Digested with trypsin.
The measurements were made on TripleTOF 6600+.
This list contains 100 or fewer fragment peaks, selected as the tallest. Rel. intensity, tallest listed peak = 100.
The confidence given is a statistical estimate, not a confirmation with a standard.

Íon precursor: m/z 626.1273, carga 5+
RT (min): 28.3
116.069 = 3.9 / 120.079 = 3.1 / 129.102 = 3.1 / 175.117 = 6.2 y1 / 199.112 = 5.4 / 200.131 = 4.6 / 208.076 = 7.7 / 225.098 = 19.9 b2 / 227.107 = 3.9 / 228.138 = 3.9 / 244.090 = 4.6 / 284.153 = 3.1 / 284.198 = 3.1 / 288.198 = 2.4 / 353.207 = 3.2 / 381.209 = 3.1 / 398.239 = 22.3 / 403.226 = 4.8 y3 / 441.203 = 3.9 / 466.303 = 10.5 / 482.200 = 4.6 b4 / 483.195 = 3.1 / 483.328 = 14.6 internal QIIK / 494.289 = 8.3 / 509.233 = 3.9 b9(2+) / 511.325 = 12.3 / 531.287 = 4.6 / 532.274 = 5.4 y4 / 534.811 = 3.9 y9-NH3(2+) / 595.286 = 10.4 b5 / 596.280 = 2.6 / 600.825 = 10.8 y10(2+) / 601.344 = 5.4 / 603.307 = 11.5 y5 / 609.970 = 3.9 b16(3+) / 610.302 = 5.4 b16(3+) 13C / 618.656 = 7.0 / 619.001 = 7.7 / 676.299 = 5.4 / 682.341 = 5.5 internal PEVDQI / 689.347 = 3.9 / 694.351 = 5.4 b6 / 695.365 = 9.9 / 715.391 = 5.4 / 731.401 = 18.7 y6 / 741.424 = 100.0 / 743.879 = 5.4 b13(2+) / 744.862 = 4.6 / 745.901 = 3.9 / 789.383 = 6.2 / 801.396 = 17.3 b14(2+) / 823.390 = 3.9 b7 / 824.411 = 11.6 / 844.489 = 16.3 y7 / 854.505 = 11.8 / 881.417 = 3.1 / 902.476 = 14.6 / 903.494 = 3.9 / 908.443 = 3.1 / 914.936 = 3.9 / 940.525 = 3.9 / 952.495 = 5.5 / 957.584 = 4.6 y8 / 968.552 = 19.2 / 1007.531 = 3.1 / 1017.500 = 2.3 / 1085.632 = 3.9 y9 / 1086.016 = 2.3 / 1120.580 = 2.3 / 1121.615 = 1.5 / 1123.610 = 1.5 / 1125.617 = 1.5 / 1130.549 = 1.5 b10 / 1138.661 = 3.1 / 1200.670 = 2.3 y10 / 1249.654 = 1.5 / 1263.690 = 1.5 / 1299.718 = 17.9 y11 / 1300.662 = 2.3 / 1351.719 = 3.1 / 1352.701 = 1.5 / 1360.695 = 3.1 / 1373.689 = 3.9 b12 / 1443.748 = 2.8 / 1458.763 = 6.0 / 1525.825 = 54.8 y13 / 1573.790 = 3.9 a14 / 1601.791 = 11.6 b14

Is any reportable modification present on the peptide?
The answer is no.

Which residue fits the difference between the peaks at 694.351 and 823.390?
Peak-to-peak difference 129.039; matches glutamate (E), residue mass 129.043.

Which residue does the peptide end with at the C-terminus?
Arginine (R)

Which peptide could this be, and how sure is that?
SHQELVEGHLKDIDPEVDQIIKAEIDR
Estimated confidence: 99%
Likely interfering peptide: LGLNIPLNEIR, charge 2, m/z 626.37; its peaks: 284.198: b3, 398.239: b4, 511.325: b5, 531.287: y4, 741.424: y6, 854.505: y7, 968.552: y8, 1138.661: y10